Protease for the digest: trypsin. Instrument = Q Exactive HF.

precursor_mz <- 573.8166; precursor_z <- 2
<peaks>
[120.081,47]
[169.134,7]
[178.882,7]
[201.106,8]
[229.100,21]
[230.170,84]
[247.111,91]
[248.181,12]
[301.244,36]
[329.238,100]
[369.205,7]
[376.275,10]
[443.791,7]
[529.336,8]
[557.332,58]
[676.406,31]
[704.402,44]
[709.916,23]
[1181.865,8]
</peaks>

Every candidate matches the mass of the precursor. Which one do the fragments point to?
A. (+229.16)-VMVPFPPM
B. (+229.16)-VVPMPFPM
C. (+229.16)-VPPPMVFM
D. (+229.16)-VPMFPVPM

D
Count the b and y ions that match: 2 for A, 2 for B, 1 for C and 4 for D.

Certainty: 0.98
Fragment annotation: 120.081 [F immonium], 229.100 [y2-H2O], 230.170 [cleaved tag], 247.111 [y2], 301.244 [a1], 329.238 [b1], 529.336 [a3], 557.332 [b3], 676.406 [a4], 704.402 [b4]